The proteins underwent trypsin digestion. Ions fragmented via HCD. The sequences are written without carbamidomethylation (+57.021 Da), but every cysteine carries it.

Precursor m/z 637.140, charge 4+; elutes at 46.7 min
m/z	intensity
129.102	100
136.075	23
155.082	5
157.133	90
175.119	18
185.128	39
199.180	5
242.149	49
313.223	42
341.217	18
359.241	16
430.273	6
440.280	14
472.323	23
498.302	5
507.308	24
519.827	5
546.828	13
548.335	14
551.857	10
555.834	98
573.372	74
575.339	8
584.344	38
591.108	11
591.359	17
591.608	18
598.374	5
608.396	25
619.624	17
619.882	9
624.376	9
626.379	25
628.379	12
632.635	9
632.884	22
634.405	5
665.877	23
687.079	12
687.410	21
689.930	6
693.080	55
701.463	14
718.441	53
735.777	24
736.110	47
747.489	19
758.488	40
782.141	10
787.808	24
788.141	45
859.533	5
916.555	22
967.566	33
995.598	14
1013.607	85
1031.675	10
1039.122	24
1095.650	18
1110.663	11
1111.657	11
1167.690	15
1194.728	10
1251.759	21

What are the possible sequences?
AIGVKPPRGILLYGPPGTGKTLIAR (99%)

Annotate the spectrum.
Y immonium 136.075 | int. GP 155.082 | a2 157.133 | y1 175.119 | b2 185.128 | b3 242.149 | a4 313.223 | b4 341.217 | y3 359.241 | y8^2 430.273 | y4 472.323 | y10-H2O^2 498.302 | y10^2 507.308 | y11-H2O^2 546.828 | b11^2 551.857 | y11^2 555.834 | y5 573.372 | y12-H2O^2 575.339 | y12^2 584.344 | y23^4 591.108 | y23^4 iso1 591.359 | y23^4 iso2 591.608 | b12^2 608.396 | y18^3 628.379 | p-H2O^4 632.635 | p-NH3^4 632.884 | int. PPRGIL 634.405 | y13^2 665.877 | b13^2 689.930 | y20^3 693.080 | y6 701.463 | b14^2 718.441 | y21^3 735.777 | y21^3 iso1 736.110 | y7 758.488 | y23^3 787.808 | y23^3 iso1 788.141 | y8 859.533 | y9 916.555 | y10-H2O 995.598 | y10 1013.607 | y20^2 1039.122 | y11 1110.663 | y11 iso1 1111.657 | y12 1167.690